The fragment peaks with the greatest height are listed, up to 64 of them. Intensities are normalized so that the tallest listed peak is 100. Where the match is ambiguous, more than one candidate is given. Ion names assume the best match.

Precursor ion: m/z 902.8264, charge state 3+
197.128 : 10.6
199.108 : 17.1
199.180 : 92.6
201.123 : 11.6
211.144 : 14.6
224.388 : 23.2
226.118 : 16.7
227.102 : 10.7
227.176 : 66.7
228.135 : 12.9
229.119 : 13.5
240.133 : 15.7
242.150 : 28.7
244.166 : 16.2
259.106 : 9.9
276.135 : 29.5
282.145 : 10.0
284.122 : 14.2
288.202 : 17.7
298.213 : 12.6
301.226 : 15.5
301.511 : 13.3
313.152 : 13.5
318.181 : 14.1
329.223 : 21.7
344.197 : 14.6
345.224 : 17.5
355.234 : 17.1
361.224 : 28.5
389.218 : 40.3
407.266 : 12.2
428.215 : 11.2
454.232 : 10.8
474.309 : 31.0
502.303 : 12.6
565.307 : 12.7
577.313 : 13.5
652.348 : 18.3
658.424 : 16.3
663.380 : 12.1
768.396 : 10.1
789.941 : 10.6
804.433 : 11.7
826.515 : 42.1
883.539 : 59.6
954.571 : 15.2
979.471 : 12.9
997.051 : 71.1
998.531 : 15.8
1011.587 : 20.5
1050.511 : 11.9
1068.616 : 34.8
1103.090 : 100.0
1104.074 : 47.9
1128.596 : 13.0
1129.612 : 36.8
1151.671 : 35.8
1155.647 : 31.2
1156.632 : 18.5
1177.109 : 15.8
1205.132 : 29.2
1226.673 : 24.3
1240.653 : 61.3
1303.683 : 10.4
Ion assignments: 1103.090 -> y23 2+, 199.180 -> a2, 997.051 -> y21 2+, 227.176 -> b2, 1240.653 -> y26 2+, 883.539 -> y9, 826.515 -> y8, 389.218 -> internal LAGF, 1068.616 -> y12, 1155.647 -> y13, 474.309 -> a5, 276.135 -> internal AGF, 1205.132 -> y25 2+, 242.150 -> internal LAG, 1226.673 -> y14, 1011.587 -> y11, 288.202 -> y2, 345.224 -> y3, 355.234 -> b4, 226.118 -> internal AGP, 658.424 -> y6, 954.571 -> y10, 313.152 -> internal GPAS, 229.119 -> internal VE, 298.213 -> b3, 502.303 -> b5, 201.123 -> internal SL
Best candidate: ILAGFPDERPGVVEASGGAGPASLIGLR (prob. 99%)
Mods: none
Explained intensity: 61%
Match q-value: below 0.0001
Order not fixed by the main ion series: P6-D7, E8-E14, P21-A22, S23-I25, L27-R28

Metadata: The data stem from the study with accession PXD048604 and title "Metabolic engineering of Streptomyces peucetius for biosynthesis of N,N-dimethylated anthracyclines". Origin (species): Streptomyces peucetius subsp. caesius. enzyme=trypsin. Data were collected with HCD fragmentation on Q Exactive HF.